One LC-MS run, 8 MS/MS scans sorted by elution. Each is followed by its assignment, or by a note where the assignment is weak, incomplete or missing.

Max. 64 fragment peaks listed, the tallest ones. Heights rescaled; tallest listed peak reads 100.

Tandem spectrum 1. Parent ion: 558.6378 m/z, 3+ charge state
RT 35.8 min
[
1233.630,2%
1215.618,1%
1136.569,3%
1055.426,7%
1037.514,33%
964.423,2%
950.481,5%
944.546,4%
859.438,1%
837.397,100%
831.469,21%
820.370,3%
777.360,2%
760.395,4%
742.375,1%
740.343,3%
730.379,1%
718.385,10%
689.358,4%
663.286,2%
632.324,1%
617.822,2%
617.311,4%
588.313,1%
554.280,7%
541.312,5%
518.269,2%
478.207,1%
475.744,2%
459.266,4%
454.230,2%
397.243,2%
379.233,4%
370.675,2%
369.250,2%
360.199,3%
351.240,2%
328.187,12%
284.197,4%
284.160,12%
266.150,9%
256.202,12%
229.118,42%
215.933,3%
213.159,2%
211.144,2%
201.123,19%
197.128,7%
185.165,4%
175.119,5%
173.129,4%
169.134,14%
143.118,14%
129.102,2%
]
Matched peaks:
175.12  y1 +R
360.20  y3 +GQ
554.28  y4 +H[+57.0215]
740.34  y6 +GE
370.68  y6++
837.40  y7 +P
950.48  y8 +L
475.74  y8++
1037.51  y9 +S
1233.63  y11 +PV
229.12  b2 +VE
328.19  b3 +V
820.37  y7-NH3
1215.62  y11-H2O
201.12  a2
169.13  PV-CO internal
185.17  VL-CO internal
197.13  PV internal
211.14  LP internal
213.16  VL internal
266.15  PVS-H2O internal
284.16  PVS internal
397.24  LPVS internal
478.21  PGEH[+57.0215] internal
663.29  PGEH[+57.0215]GQ internal
Likeliest peptide: VEVLPVSLPGEH[+57.0215]GQR [75%]

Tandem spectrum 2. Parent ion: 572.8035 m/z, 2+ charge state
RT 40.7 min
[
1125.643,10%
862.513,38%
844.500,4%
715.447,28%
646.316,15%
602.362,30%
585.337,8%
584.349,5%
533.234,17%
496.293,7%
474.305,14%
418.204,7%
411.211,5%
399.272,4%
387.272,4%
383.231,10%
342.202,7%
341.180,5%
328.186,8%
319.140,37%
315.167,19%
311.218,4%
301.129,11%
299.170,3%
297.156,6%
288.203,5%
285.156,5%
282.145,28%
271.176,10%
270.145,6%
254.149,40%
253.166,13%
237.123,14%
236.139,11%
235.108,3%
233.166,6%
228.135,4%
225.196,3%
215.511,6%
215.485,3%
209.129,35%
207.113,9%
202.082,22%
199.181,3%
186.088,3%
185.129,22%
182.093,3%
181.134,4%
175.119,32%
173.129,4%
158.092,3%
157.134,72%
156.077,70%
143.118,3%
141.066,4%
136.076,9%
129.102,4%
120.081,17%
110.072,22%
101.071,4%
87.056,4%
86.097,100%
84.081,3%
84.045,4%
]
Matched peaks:
156.08  y1 +H
319.14  y2 +Y
418.20  y3 +V
533.23  y4 +D
646.32  y5 +I
185.13  b2 +AL
301.13  y2-H2O
254.15  b3-H2O
157.13  a2
202.08  SN internal
228.14  NL internal
297.16  LSN-H2O internal
315.17  LSN internal
328.19  IDV internal
342.20  LID internal
86.10  Imm-L/I
87.06  Imm-N
110.07  Imm-H
136.08  Imm-Y
Likeliest peptide: ALSNLIDVYH [99%]

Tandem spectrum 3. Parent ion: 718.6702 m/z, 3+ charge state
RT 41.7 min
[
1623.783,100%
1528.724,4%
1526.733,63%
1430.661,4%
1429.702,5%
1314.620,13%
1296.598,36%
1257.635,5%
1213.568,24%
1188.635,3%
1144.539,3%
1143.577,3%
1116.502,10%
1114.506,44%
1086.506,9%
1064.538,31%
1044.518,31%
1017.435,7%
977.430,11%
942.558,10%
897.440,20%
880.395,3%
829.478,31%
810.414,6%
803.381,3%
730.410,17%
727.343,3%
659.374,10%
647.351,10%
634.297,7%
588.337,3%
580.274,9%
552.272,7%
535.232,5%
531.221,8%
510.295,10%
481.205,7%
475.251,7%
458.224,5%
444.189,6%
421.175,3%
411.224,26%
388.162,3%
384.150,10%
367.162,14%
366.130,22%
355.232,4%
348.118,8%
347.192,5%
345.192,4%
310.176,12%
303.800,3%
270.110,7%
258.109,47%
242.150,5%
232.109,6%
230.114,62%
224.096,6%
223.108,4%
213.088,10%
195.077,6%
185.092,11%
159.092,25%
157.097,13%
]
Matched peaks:
310.18  y2 +YK
411.22  y3 +T
510.30  y4 +V
647.35  y5 +H
810.41  y6 +Y
897.44  y7 +S
1044.52  y8 +F
1143.58  y9 +V
1257.64  y10 +N
1526.73  y13 +PGD
1623.78  y14 +P
258.11  b2 +[+57.0215]-AE
444.19  b3 +W
531.22  b4 +S
803.38  y14-H2O++
230.11  a2
157.10  SP-CO internal
185.09  SP internal
270.11  PGD internal
367.16  PPGD internal
384.15  PGDN internal
388.16  SYH internal
481.21  PPGDN internal
535.23  FSYH internal
580.27  PPGDNV internal
159.09  Imm-W
Likeliest peptide: [+57.0215]-AEWSPPGDNVFSYHVTYK [70%]

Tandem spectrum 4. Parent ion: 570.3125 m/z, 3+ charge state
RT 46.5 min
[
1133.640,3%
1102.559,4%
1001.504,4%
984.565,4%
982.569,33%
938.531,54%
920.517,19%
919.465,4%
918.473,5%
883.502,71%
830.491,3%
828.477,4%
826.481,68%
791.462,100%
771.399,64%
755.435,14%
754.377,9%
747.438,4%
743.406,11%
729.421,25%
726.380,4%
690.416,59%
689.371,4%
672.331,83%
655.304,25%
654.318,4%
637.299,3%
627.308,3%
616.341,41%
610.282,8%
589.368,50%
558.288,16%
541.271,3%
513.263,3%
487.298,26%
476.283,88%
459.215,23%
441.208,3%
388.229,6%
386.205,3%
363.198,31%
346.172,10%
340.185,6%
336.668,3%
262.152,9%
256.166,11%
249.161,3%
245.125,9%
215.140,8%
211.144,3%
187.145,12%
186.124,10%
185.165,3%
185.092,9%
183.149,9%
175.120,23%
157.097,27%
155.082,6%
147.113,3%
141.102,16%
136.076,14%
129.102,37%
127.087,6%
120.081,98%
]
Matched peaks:
175.12  y1 +R
262.15  y2 +S
363.20  y3 +T
476.28  y4 +L
589.37  y5 +I
690.42  y6 +T
791.46  y7 +T
938.53  y8 +F
186.12  b1 +[+57.0215]-K
558.29  b5
672.33  b6 +N
336.67  b6++
771.40  b7 +V
386.21  b7++
918.47  b8 +F
245.13  y2-NH3
346.17  y3-NH3
920.52  y8-H2O
1133.64  y10-H2O
441.21  b4-H2O
654.32  b6-H2O
655.30  b6-NH3
754.38  b7-NH3
1001.50  b9-H2O
1102.56  b10-H2O
743.41  a7
187.15  TI-CO internal
215.14  TI internal
120.08  Imm-F
Likeliest peptide: [+57.0215]-KGTDVNVFTTILTSR [35%]; KGTD[+57.0215]VNVFTTILTSR [20%]
These differ only in where the modification sits.

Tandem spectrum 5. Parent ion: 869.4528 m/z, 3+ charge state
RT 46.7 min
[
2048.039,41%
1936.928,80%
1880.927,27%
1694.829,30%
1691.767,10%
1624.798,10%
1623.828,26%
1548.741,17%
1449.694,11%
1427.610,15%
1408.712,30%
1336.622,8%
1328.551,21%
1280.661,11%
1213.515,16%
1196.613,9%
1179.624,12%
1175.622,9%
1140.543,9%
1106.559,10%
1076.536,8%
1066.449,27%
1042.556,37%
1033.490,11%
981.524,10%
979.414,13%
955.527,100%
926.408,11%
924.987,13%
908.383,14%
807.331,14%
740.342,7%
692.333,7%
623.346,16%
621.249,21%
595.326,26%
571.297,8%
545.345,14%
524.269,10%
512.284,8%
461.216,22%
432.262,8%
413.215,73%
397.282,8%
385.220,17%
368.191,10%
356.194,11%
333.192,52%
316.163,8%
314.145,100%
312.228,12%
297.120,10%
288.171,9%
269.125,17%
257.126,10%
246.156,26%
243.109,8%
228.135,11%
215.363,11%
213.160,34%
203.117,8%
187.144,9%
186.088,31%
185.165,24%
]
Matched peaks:
333.19  y2 +WK
432.26  y3 +V
545.35  y4 +L
955.53  y8
1042.56  y9 +S
1179.62  y10 +H
1280.66  y11 +T
1408.71  y13 +GA
1623.83  y16 +SGA
1694.83  y17 +A
1880.93  y18 +W
186.09  b2 +[+57.0215]-AG
314.15  b3 +Q
413.22  b4 +V
512.28  b5 +V
316.16  y2-NH3
297.12  b3-NH3
595.33  b6-H2O
385.22  a4
185.17  LV-CO internal
213.16  LV internal
228.14  QV internal
257.13  GAGA internal
524.27  PPTDL internal
Likeliest peptide: [+57.0215]-AGQVVTIWASGAGATHSPPTDLVWK [70%]

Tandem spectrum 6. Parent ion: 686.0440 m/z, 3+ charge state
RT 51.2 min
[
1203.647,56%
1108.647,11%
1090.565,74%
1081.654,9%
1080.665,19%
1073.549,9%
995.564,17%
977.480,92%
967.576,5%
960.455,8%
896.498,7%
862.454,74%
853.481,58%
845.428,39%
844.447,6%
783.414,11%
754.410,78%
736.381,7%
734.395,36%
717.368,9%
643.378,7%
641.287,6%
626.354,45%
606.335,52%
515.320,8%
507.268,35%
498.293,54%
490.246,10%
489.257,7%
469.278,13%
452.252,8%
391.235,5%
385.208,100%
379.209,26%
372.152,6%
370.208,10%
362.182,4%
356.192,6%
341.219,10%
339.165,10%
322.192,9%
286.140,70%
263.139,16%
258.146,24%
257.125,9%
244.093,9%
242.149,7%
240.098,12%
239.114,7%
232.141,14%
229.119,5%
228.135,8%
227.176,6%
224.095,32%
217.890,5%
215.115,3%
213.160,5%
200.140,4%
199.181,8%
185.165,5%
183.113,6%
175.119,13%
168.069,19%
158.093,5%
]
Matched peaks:
175.12  y1 +R
232.14  y2 +G
379.21  y3 +F
507.27  y4 +Q
606.34  y5 +V
734.40  y6 +Q
862.45  y7 +Q
977.48  y8 +D
1090.57  y9 +L
1203.65  y10 +L
286.14  b2 +[+57.0215]-VE
385.21  b3 +V
498.29  b4 +L
626.35  b5 +Q
754.41  b6 +Q
853.48  b7 +V
158.09  y1-NH3
215.12  y2-NH3
362.18  y3-NH3
489.26  y4-H2O
490.25  y4-NH3
717.37  y6-NH3
845.43  y7-NH3
960.46  y8-NH3
258.15  a2
185.17  VL-CO internal
199.18  LL-CO internal
200.14  QV-CO internal
213.16  VL internal
227.18  LL internal
228.14  QV internal
229.12  EV internal
242.15  LQ internal
244.09  DQ internal
257.13  QQ internal
341.22  VLQ internal
356.19  QQV internal
370.21  LQQ internal
372.15  DQQ internal
469.28  VLQQ internal
Likeliest peptide: [+57.0215]-VEVLQQVLLDQQVQFGR [75%]

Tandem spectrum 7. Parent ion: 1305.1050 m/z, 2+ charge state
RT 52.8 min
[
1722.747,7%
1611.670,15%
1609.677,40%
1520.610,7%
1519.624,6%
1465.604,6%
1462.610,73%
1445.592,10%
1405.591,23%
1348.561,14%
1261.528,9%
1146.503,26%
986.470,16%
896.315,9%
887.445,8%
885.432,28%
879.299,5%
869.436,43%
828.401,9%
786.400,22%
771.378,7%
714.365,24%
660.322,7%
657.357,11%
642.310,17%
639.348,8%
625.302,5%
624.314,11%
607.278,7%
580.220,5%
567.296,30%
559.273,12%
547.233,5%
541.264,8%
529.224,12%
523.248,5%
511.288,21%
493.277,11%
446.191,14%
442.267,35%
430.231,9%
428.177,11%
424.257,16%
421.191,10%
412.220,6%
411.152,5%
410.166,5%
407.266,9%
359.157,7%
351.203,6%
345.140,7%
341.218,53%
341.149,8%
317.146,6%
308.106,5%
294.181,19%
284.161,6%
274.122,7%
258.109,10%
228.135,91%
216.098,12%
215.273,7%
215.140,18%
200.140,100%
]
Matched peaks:
294.18  y2 +FK
407.27  y3 +L
567.30  y4 +C[+57.0215]
714.37  y5 +F
828.40  y6 +N
885.43  y7 +G
986.47  y8 +T
1146.50  y9 +C[+57.0215]
1261.53  y10 +D
1348.56  y11 +S
1405.59  y12 +G
1462.61  y13 +G
1609.68  y14 +F
228.14  b2 +[+57.0215]-AV
341.22  b3 +L
442.27  b4 +T
657.36  b6 +SQ
786.40  b7 +E
887.45  b8 +T
1445.59  y13-NH3
424.26  b4-H2O
511.29  b5-H2O
639.35  b6-H2O
869.44  b8-H2O
200.14  a2
215.14  LT internal
216.10  SQ internal
258.11  QE internal
274.12  C[+57.0215]L internal
308.11  FC[+57.0215] internal
317.15  TSQ internal
345.14  SQE internal
359.16  QET internal
421.19  FC[+57.0215]L internal
430.23  LTSQ internal
446.19  TSQE internal
Likeliest peptide: [+57.0215]-AVLTSQETLFGGSDC[+57.0215]TGNFC[+57.0215]LFK [75%]

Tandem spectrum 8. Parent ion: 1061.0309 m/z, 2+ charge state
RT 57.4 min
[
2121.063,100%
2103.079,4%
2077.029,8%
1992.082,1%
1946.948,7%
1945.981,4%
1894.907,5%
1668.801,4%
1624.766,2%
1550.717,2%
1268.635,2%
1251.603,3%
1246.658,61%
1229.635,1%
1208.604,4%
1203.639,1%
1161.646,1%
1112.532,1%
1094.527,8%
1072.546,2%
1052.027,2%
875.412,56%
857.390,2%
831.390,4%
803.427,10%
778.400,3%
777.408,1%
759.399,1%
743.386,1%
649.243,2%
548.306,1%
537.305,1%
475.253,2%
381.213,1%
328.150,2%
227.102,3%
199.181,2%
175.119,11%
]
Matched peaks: no ion series assigned
Likeliest peptide: none found

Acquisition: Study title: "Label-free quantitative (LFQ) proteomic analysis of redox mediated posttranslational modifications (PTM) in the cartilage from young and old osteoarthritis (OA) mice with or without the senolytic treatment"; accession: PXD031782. organism=Mus musculus. Recorded for this sample: strain: C57BL/6; material: knee joint cartilage; health: osteoarthritis (anterior cruciate ligament transection). The sample was digested using trypsin. Spectra were acquired on Q Exactive HF.